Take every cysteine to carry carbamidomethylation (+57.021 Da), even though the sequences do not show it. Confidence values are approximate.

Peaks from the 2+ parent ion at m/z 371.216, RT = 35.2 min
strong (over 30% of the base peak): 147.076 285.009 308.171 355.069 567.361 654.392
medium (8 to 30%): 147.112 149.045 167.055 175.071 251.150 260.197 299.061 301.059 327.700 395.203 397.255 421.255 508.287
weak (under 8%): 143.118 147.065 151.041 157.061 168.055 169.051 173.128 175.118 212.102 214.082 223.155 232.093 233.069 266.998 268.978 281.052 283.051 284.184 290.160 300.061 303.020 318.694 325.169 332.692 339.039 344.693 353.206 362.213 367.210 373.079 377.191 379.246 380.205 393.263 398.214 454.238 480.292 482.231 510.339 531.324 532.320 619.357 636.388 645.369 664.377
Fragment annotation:
147.112  y1 +K
260.197  y2 +L
397.255  y3 +H
510.339  y4 +I
567.361  y5 +G
284.184  y5^2+
654.392  y6 +S
327.700  y6^2+
175.071  b2 +SS
232.093  b3 +G
482.231  b5 +IH
379.246  y3-H2O
636.388  y6-H2O
318.694  y6-H2O^2+
157.061  b2-H2O
214.082  b3-H2O
147.076  a2
454.238  a5
362.213  prec-H2O^2+
308.171  int(GIH)
395.203  int(SGIH)
421.255  int(GIHL)
Assignment: SSGIHLK (0.99)
Mods: none; Molecular formula: C32H56N10O10; Calculated mass: 740.4181 Da; Matched intensity: 48%; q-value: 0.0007; Observed mass: 740.417 Da; Order not shown by the fragments: none

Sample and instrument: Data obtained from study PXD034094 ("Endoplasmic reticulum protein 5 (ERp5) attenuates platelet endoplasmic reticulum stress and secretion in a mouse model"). organism=Mus musculus. The study asks how loss of the intracellular protein disulphide isomerase ERp5 (Pdia6) affects platelet ER stress and secretion, using mice with a platelet-specific ERp5 knockout (Pf4Cre+/ERp5fl/fl) and wild-type controls. Platelet lysates and thrombin-activated releasates were profiled by label-free proteomics. Sample details: genotype: wild type; material: platelet releasate; treatment: thrombin 0.5 U/ml; time: 5 min; sex: male. Proteins were cut into peptides with trypsin. The instrument in this experiment was Q Exactive HF; ions were fragmented by HCD.